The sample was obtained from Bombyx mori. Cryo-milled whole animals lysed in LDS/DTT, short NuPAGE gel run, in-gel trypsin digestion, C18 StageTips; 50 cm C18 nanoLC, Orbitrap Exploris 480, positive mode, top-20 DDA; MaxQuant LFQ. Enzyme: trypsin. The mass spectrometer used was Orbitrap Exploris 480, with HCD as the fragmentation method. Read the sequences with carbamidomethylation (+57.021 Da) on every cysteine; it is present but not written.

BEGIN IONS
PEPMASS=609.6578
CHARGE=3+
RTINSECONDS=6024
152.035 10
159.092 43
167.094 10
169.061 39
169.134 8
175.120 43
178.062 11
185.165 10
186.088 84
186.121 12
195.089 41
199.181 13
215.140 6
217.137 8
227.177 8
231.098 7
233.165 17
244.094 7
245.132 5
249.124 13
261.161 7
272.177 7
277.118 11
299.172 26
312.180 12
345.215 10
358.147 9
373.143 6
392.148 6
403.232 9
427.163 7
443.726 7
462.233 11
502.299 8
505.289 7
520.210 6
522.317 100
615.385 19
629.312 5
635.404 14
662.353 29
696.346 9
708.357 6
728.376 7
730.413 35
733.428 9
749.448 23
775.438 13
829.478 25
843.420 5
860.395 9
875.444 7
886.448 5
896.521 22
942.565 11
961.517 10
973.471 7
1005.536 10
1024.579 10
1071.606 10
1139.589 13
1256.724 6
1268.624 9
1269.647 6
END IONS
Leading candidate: GQLLFEDQFNIPIHR
Conf.: 0.99
Elemental formula: C84H127N23O23
Monoisotopic mass: 1825.9475 Da
Precursor error: +2.2 ppm
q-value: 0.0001
Protein: Beta-1,3-glucan-binding protein (Q9NL89)
Neutral mass: 1825.952 Da
Order not fixed by the main ion series: G1-Q2, P12-I13
Assignments:
175.120 → y(1)
312.180 → y(2)
522.317 → y(4)
635.404 → y(5)
749.448 → y(6)
896.521 → y(7)
1024.579 → y(8)
1139.589 → y(9)
1268.624 → y(10)
708.357 → y(11)^2
186.088 → b(2)
299.172 → b(3)
505.289 → y(4)-NH3
169.061 → b(2)-NH3
199.181 → int. LL-CO
227.177 → int. LL
233.165 → int. LF-CO
244.094 → int. DQ
249.124 → int. FE-CO
261.161 → int. LF
277.118 → int. FE
392.148 → int. FED
520.210 → int. FEDQ
Looks chimeric with: EEWISLWEK (2+), giving y(3) 462.233, y(5) 662.353, y(6) 775.438, y(7) 961.517